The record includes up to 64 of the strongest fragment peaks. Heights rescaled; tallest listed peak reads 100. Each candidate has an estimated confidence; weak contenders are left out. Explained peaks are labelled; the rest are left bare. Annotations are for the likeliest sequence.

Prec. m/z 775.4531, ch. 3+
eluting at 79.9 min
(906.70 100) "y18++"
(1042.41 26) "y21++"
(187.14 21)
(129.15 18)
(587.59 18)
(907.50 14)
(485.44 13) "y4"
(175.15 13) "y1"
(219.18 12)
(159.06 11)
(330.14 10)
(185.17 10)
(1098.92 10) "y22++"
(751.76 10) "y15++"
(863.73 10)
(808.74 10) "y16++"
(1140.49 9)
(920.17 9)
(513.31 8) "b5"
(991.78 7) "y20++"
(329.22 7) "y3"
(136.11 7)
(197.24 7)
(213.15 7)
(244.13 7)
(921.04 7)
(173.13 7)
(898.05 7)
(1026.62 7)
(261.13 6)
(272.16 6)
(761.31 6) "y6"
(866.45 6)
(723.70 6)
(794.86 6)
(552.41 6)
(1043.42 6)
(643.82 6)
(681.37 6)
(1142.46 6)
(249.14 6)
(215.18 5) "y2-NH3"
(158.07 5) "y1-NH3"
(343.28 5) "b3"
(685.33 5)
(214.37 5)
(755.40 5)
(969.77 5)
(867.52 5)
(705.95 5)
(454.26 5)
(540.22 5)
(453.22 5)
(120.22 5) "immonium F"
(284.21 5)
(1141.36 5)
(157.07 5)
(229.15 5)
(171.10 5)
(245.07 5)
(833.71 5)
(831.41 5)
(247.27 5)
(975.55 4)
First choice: KITGIPVIGVGSVGLATEFRPGR
Posterior probability: 0.99
Calculated mass: 2323.3376 Da
Error: -0.1 ppm
Organism: Mycolicibacterium smegmatis
Observed mass: 2323.337 Da
Residues whose order the peaks leave open: G4-I5, P6-V7, G9-T17, E18-F19, P21-G22

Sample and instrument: Sample organism: Mycolicibacterium smegmatis. The sample: material: whole cells; medium: Middlebrook 7H9; time: mid-exponential phase (OD600 0.8); genotype: wild type. The protease here was trypsin. Spectra from Orbitrap Fusion. Low-resolution MS/MS; allow 0.5 m/z on fragment masses.